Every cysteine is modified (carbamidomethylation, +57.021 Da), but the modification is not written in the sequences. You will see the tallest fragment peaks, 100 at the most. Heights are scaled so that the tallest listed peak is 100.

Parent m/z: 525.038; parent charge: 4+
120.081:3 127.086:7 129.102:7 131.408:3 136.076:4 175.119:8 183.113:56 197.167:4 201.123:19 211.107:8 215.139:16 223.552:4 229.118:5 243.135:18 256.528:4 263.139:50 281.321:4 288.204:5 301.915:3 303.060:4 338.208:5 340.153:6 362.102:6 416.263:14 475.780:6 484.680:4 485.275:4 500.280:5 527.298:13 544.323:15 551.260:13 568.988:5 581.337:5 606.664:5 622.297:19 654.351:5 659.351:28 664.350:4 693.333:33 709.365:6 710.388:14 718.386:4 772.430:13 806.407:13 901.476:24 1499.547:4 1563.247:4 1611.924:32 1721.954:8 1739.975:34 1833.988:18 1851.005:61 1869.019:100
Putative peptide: EVEQLRAEKLEIDQQLR
P(correct): 99%
PTMs: none; Chemical formula: C89H153N27O31; Monoisotopic mass: 2096.1226 Da; Intensity explained: 57%; Backbone bonds with an ion: 11 of 16; Source protein: Fragile X mental retardation syndrome-related protein 1 (LOC113496729, A0A7E5VU29); Position in protein: 364-380; Measured neutral mass: 2096.123 Da; Order taken from the database: E1-V2, R6-L10
Peak identities: 1869.019 [y15]; 1851.005 [y15-H2O]; 1739.975 [y14]; 1611.924 [y13]; 659.351 [y5]; 901.476 [y7]; 201.123 [a2]; 243.135 [internal-LE]; 215.139 [internal-LE-CO]; 544.323 [y4]; 416.263 [y3]; 772.430 [y6]; 527.298 [y4-NH3]; 1721.954 [y14-H2O]; 211.107 [b2-H2O]; 175.119 [y1]; 340.153 [b3-H2O]; 288.204 [y2]; 500.280 [y12^3]; 229.118 [b2]; 654.351 [b11-H2O^2]

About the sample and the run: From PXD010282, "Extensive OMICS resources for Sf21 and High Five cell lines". The study's record names Spodoptera frugiperda and Trichoplusia ni. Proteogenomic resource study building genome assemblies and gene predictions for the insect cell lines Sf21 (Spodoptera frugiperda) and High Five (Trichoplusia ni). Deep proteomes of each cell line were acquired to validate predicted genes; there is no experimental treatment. Proteins were digested with trypsin. Peaks come from MaxQuant's processed lists, in which most multiply charged fragments are given as 1+.